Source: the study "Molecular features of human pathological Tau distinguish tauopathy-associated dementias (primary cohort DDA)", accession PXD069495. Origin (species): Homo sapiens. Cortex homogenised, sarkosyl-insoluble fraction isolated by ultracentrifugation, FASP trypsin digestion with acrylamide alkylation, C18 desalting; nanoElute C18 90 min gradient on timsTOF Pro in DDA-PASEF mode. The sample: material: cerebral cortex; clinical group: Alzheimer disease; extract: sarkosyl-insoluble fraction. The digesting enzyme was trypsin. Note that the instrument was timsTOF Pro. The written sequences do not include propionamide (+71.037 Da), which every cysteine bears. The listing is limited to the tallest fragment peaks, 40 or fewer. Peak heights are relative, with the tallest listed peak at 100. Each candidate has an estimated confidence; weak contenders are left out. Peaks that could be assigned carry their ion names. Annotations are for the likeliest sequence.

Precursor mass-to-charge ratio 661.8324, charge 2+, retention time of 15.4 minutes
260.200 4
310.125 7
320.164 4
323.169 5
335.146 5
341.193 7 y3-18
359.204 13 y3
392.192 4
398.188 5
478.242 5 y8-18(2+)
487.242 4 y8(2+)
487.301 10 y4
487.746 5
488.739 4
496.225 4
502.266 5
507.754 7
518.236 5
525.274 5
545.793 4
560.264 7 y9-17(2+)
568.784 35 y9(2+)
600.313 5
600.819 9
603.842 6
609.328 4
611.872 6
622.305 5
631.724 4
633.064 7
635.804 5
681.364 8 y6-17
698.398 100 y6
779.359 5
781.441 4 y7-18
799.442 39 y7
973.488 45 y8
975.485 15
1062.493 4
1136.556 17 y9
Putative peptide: SVYCTPNKPSR, 99%
Formula: C56H91N17O18S
Calculated monoisotopic mass: 1321.6449 Da
Precursor error: +4.1 ppm
Matched intensity: 67%
Cleavages seen: 6 of 10
Protein match: Sarcoplasmic/endoplasmic reticulum calcium ATPase 2 (ATP2A2, P16615)
Residues: 495-505
Taxon: Homo sapiens
Residues the ladder does not order: S1-V2, P6-N7, P9-R11